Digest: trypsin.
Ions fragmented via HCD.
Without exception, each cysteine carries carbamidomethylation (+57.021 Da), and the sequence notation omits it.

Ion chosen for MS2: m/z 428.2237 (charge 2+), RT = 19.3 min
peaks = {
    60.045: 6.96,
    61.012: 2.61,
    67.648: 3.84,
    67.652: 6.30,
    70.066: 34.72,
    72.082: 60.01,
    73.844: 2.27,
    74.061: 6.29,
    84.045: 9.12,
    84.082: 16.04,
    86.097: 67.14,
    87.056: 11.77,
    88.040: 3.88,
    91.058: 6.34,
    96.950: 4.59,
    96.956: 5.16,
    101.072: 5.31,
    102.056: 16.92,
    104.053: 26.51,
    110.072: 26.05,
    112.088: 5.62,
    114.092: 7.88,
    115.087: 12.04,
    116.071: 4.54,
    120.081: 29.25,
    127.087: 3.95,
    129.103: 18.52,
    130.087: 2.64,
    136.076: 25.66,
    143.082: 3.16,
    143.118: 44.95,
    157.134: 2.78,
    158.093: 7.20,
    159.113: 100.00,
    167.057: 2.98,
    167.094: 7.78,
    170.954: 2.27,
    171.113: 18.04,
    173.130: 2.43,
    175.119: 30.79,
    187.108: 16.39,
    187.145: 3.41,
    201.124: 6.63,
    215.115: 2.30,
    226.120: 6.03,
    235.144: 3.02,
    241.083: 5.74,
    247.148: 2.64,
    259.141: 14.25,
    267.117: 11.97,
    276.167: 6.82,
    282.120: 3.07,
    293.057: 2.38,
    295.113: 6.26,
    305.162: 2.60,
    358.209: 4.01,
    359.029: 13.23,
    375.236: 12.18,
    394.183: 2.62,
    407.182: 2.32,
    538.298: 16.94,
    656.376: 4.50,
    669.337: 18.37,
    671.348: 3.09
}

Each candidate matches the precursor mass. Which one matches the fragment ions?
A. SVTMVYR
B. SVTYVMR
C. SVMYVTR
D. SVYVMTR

Best fit: C

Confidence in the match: firm
Assignments: 175.119 (y1), 276.167 (y2), 375.236 (y3), 538.298 (y4), 669.337 (y5), 187.108 (b2), 158.093 (y1-17), 259.141 (y2-17), 358.209 (y3-17), 60.045 (a1), 159.113 (a2), 173.130 (internal VT-28), 201.124 (internal VT), 267.117 (internal MY-28), 295.113 (internal MY), 394.183 (internal VMY), 72.082 (Imm-V), 74.061 (Imm-T), 104.053 (Imm-M), 112.088 (Imm-R-17), 136.076 (Imm-Y)